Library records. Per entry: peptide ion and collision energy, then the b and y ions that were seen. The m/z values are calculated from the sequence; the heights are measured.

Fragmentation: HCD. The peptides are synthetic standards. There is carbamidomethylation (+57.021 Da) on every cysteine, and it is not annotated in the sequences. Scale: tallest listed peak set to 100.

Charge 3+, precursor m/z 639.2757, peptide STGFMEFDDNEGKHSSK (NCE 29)
147.113 | 26 [y1]
161.092 | 35 [y3++]
189.087 | 34 [b2]
234.145 | 7 [y2]
246.108 | 9 [b3]
321.177 | 11 [y3]
393.177 | 5 [b4]
443.723 | 6 [y8++]
458.236 | 17 [y4]
501.236 | 13 [y9++]
558.749 | 5 [y10++]
632.284 | 40 [y11++]
643.352 | 14 [y6]
696.805 | 53 [y12++]
762.325 | 87 [y13++]
800.328 | 5 [b7]
835.859 | 24 [y14++]
864.370 | 100 [y15++]
886.438 | 13 [y8]
1001.465 | 14 [y9]
1116.492 | 12 [y10]
1263.560 | 16 [y11]
1392.603 | 5 [y12]

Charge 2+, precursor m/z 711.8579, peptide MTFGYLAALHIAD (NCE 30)
233.095 | 91 [b2]
380.164 | 7 [b3]
437.185 | 24 [b4]
455.225 | 89 [y4]
493.769 | 6 [y9++]
568.309 | 30 [y5]
600.249 | 7 [b5]
639.346 | 54 [y6]
710.383 | 100 [y7]
823.467 | 79 [y8]
986.531 | 65 [y9]
1043.552 | 72 [y10]
1105.550 | 12 [b10]
1190.620 | 50 [y11]
1291.668 | 17 [y12]

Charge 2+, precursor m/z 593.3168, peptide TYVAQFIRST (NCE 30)
120.066 | 7 [y1]
207.098 | 3 [y2]
265.118 | 100 [b2]
363.199 | 18 [y3]
364.187 | 25 [b3]
376.208 | 3 [y6++]
411.727 | 1 [y7++]
435.224 | 6 [b4]
461.261 | 2 [y8++]
476.283 | 17 [y4]
563.282 | 1 [b5]
623.351 | 32 [y5]
710.351 | 2 [b6]
751.410 | 35 [y6]
822.447 | 91 [y7]
823.435 | 28 [b7]
921.515 | 66 [y8]
979.536 | 2 [b8]
1084.579 | 2 [y9]

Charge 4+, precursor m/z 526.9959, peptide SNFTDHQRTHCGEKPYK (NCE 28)
147.113 | 4 [y1]
202.082 | 28 [b2]
349.151 | 3 [b3]
407.229 | 6 [y3]
441.213 | 4 [y7++]
468.566 | 3 [y11+++]
514.253 | 19 [y12+++]
535.324 | 1 [y4]
552.595 | 17 [y13+++]
586.278 | 44 [y14+++]
635.300 | 100 [y15+++]
638.317 | 2 [y10++]
653.624 | 2 [b16+++]
673.315 | 17 [y16+++]
702.346 | 3 [y11++]
721.388 | 2 [y6]
770.875 | 3 [y12++]
828.389 | 3 [y13++]
881.419 | 2 [y7]

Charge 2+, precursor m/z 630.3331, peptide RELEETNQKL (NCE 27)
260.197 | 36 [y2]
528.278 | 18 [b4]
657.320 | 36 [b5]
758.368 | 27 [b6]
872.411 | 45 [b7]
1000.469 | 100 [b8]

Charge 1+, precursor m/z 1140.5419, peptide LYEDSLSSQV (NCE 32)
246.145 | 32 [y2]
277.155 | 90 [b2]
333.177 | 24 [y3]
406.197 | 46 [b3]
420.209 | 19 [y4]
521.224 | 55 [b4]
533.293 | 12 [y5]
608.256 | 100 [b5]
721.340 | 37 [b6]
808.372 | 24 [b7]
895.404 | 7 [b8]
1023.463 | 7 [b9]

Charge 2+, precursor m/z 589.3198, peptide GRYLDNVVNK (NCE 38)
147.113 | 20 [y1]
214.130 | 4 [b2]
261.156 | 35 [y2]
360.224 | 4 [y3]
377.193 | 3 [b3]
490.277 | 6 [b4]
605.304 | 56 [b5]
719.347 | 100 [b6]
818.416 | 55 [b7]
917.484 | 16 [b8]
1031.527 | 8 [b9]